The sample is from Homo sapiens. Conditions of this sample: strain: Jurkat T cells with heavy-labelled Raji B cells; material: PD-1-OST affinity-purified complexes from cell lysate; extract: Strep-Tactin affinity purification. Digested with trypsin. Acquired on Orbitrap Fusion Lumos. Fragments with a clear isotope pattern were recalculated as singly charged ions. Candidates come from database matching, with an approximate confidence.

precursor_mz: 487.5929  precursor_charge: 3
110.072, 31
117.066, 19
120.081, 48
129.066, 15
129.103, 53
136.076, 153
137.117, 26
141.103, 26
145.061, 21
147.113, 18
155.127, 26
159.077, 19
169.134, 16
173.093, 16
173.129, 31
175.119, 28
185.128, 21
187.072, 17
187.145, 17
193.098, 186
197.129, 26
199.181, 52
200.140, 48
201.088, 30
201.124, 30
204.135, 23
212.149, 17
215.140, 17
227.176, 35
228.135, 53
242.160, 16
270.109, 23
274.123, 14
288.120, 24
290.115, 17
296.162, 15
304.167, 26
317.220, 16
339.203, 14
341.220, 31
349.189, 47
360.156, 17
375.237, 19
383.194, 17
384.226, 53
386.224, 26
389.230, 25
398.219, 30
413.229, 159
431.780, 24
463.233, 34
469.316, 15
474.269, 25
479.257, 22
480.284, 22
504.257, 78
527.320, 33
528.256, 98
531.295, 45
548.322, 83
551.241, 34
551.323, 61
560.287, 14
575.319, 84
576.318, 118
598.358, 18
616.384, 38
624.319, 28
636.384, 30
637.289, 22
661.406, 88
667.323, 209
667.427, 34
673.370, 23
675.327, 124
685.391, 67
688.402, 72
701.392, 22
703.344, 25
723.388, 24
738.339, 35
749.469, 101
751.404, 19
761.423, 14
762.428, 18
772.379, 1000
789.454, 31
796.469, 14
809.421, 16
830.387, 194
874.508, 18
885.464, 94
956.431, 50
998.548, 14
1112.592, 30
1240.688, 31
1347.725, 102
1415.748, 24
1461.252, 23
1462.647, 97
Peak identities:
175.119  y1
413.229  y3
528.256  y4
675.327  y5
772.379  y6
885.464  y7
998.548  y8
1112.592  y9
1240.688  y10
349.189  b2
463.233  b3
576.318  b4
193.098  a1
548.322  a4
199.181  int IL-CO
200.140  int NI-CO
227.176  int IL
228.135  int NI
341.220  int NIL
360.156  int PFD
469.316  int KNIL
110.072  immonium H
120.081  immonium F
136.076  immonium Y
Top candidate: [Carbamidomethyl]-YKNILPFDHTR
Chance of being right: 0.85
PTMs: carbamidomethylation on the N-terminus | Chemical formula: C67H101N19O18 | Monoisotopic mass: 1459.7572 Da | Intensity explained: 48% | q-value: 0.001 | Protein: Tyrosine-protein phosphatase non-receptor type 11 (PTPN11, Q06124) | Protein's organism: Homo sapiens | Neutral mass: 1459.757 Da